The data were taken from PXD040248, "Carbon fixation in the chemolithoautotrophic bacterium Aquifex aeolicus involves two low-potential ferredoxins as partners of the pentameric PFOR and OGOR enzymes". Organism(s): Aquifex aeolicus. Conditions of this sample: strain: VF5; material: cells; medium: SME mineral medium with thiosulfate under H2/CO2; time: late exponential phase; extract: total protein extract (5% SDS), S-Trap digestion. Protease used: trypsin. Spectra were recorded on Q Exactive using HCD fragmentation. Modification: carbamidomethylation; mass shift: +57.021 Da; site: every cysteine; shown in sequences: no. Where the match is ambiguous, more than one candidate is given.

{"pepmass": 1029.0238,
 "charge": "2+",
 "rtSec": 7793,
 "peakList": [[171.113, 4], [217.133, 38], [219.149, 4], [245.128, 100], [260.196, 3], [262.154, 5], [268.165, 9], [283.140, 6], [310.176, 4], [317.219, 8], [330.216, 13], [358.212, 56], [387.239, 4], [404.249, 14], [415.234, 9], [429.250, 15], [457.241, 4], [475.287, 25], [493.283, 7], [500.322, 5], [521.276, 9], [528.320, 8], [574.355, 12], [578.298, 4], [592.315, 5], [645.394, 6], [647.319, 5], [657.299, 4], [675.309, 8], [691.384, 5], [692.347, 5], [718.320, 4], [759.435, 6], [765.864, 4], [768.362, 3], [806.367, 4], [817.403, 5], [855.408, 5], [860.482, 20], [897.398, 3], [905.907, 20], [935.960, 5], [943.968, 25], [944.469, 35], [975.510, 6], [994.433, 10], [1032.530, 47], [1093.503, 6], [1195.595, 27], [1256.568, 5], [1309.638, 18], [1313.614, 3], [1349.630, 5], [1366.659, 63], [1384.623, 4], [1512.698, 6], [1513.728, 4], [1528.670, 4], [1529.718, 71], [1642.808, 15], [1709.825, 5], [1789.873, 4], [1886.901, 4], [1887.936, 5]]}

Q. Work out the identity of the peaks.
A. 260.196 (y2 +LK); 317.219 (y3 +G); 404.249 (y4 +S); 475.287 (y5 +A); 574.355 (y6 +V); 645.394 (y7 +A); 759.435 (y8 +N); 860.482 (y9 +T); 975.510 (y10 +D); 1032.530 (y11 +G); 1195.595 (y12 +Y); 1309.638 (y13 +N); 1366.659 (y14 +G); 1529.718 (y15 +Y); 1642.808 (y16 +I); 1789.873 (y17 +F); 943.968 (y18++ +P); 171.113 (b2 +AV); 268.165 (b3 +P); 415.234 (b4 +F); 528.320 (b5 +I); 691.384 (b6 +Y); 1349.630 (y14-NH3); 1512.698 (y15-NH3); 387.239 (a4); 500.322 (a5); 217.133 (int PF-CO); 245.128 (int PF); 358.212 (int PFI); 521.276 (int PFIY); 578.298 (int PFIYG); 944.469 (y18++ iso1)

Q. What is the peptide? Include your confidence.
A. AVPFIYGNYGDTNAVASGLK, 99%